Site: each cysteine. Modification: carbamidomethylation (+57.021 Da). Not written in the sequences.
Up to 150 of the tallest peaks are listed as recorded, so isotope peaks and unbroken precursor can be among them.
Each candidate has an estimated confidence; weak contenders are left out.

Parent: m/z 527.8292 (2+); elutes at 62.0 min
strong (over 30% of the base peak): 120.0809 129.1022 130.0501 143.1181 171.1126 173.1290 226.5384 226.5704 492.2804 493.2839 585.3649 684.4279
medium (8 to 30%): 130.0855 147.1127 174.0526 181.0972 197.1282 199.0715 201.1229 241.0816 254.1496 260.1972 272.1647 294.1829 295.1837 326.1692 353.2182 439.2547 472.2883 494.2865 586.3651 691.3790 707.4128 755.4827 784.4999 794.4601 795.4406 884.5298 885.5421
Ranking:
- GLTVVPVELK - 0.99
Chemical formula: C49H87N11O14
Calculated monoisotopic mass: 1053.6434 Da
Error: +0.4 ppm
Explained intensity: 41%
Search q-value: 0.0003
Protein: Importin N-terminal domain-containing protein (FOMPIDRAFT_1037743, S8E389)
Neutral mass: 1053.644 Da
Peak identities: 147.1127 [y1 +K] | 260.1972 [y2 +L] | 585.3649 [y5 +PVE] | 684.4279 [y6 +V] | 171.1126 [b2 +GL] | 272.1647 [b3 +T] | 129.1022 [y1-H2O] | 130.0855 [y1-NH3] | 254.1496 [b3-H2O] | 353.2182 [b4-H2O] | 143.1181 [a2] | 326.1692 [internal-PVE] | 439.2547 [internal-PVEL] | 586.3651 [y5 iso1]

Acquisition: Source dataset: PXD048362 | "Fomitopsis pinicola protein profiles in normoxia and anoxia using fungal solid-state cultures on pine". In terms of species, the sample is from Fomitopsis pinicola. Digestion: trypsin. The data come from Orbitrap Exploris 480.